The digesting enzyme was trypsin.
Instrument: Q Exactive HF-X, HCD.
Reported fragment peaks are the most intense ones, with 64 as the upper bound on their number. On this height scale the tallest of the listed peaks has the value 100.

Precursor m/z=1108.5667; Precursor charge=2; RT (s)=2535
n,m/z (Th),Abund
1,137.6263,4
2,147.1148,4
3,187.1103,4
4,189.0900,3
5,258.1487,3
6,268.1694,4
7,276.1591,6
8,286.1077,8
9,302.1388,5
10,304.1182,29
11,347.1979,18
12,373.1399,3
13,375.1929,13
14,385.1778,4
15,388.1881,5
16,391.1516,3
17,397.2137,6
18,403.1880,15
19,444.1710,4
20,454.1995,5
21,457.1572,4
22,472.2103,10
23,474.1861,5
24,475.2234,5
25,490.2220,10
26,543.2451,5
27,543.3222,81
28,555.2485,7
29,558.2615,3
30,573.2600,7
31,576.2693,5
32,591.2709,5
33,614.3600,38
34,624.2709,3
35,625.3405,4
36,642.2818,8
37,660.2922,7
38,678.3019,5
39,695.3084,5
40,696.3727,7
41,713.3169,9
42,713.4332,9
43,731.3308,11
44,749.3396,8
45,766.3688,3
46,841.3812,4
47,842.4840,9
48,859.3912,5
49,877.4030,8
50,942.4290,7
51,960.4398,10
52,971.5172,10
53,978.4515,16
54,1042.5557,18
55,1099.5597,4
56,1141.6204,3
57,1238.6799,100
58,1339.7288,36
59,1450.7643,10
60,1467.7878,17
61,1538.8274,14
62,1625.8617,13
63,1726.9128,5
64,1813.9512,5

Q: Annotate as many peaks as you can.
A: [(147.1148, "y1+"), (276.1591, "y2+"), (347.1979, "y3+"), (543.3222, "y5+"), (614.3600, "y6+"), (713.4332, "y7+"), (971.5172, "y9+"), (1042.5557, "y10+"), (1141.6204, "y11+"), (1238.6799, "y12+"), (1339.7288, "y13+"), (1467.7878, "y14+"), (1538.8274, "y15+"), (1625.8617, "y16+"), (1726.9128, "y17+"), (1813.9512, "y18+"), (189.0900, "b2+"), (304.1182, "b3+"), (403.1880, "b4+"), (490.2220, "b5+"), (591.2709, "b6+"), (678.3019, "b7+"), (749.3396, "b8+"), (877.4030, "b9+"), (978.4515, "b10+"), (258.1487, "y2-H2O+"), (1450.7643, "y14-NH3+"), (286.1077, "b3-H2O+"), (385.1778, "b4-H2O+"), (472.2103, "b5-H2O+"), (573.2600, "b6-H2O+"), (660.2922, "b7-H2O+"), (731.3308, "b8-H2O+"), (859.3912, "b9-H2O+"), (960.4398, "b10-H2O+"), (375.1929, "a4+"), (1099.5597, "precursor-H2O++"), (187.1103, "internal-VS"), (268.1694, "internal-PVA"), (302.1388, "internal-SDV"), (388.1881, "internal-TSAQ"), (397.2137, "internal-PVAE")]

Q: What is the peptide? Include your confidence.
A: TSDVSTSAQTPVAEEVAPVAEK
Chance of being right: 0.99

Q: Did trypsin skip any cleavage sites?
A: It has none.

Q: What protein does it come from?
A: Endopeptidase p60 (CNY62_03815, A0A1D2L2U8, Brochothrix thermosphacta), residues 135 to 156.

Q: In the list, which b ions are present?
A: b2, b3, b4, b5, b6, b7, b8, b9 and b10.